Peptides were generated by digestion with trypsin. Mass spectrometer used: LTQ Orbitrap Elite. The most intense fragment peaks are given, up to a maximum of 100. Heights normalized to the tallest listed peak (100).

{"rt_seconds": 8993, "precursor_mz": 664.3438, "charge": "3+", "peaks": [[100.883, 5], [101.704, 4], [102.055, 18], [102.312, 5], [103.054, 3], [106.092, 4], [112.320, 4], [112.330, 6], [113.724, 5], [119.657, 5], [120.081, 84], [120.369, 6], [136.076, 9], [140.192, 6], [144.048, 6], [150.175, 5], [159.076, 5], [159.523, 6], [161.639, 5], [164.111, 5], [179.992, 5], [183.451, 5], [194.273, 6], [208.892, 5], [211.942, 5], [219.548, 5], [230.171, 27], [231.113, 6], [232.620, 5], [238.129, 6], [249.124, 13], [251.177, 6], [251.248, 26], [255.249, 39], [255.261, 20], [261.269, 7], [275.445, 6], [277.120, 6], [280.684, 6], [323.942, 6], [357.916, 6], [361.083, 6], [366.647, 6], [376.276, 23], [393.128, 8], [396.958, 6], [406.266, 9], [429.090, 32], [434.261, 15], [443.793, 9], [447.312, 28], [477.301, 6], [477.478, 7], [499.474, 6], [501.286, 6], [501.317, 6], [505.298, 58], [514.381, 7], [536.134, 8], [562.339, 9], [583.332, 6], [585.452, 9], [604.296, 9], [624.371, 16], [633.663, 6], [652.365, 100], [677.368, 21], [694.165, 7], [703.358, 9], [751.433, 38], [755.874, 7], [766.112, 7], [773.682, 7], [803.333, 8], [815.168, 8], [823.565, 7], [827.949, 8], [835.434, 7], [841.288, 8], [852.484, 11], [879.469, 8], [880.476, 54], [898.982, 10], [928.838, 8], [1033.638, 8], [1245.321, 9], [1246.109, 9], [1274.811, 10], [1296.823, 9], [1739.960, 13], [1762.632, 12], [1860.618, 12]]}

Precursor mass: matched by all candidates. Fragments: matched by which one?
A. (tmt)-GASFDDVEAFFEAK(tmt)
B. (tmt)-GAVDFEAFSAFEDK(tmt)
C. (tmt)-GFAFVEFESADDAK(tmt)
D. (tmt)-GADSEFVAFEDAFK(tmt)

Select C ((tmt)-GFAFVEFESADDAK(tmt)). How many b and y ions does each candidate match? 2 for A, 1 for B, 10 for C and 1 for D.

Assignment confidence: high, 99%
Fragment ions:
  102.055 immonium E
  120.081 immonium F
  159.076 SA internal
  230.171 tag ion
  249.124 EF-CO internal
  277.120 EF internal
  376.276 y1
  406.266 a2
  434.261 b2
  447.312 y2
  477.301 a3
  505.298 b3
  562.339 y3
  624.371 a4
  652.365 b4
  677.368 y4
  751.433 b5
  835.434 y6
  852.484 a6
  880.476 b6